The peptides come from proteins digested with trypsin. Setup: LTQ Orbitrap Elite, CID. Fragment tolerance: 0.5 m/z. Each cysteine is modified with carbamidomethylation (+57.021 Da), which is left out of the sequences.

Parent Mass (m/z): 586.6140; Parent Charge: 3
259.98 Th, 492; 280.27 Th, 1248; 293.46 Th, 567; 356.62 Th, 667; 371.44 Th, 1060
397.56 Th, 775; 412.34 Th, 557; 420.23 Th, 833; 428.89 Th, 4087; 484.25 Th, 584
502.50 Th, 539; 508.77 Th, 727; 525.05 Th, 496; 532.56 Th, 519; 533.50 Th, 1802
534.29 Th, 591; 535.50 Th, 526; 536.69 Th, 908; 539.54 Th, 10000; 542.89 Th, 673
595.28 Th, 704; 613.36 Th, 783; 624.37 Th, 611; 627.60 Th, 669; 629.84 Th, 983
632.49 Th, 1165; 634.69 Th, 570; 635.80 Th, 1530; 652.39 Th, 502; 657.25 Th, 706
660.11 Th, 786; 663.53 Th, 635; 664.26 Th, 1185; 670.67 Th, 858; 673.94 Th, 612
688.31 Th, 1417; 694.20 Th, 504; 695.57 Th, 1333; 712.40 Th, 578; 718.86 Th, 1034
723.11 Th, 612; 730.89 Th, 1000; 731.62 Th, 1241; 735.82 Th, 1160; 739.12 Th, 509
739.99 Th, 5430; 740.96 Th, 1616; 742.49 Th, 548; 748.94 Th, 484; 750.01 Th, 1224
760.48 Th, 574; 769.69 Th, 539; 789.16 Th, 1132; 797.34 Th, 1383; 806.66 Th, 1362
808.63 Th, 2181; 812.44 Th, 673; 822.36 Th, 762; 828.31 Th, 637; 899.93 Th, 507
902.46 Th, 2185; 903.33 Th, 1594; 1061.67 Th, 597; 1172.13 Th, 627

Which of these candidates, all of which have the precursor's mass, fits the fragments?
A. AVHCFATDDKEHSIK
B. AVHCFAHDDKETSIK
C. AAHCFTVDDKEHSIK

Result: C, AAHCFTVDDKEHSIK. Matched b and y ions: 11 for A, 5 for B and 16 for C.

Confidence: 0.99
Peak assignments: 280.27 (b3) | 371.44 (y6++) | 428.89 (y7++) | 484.25 (y4) | 539.54 (y13+++) | 595.28 (y5-H2O) | 613.36 (y5) | 660.11 (y11++) | 688.31 (b6) | 730.89 (y12-H2O++) | 739.99 (y12++) | 750.01 (b13++) | 797.34 (b14-H2O++) | 806.66 (b14++) | 808.63 (y13++) | 902.46 (b8) | 903.33 (b8 13C)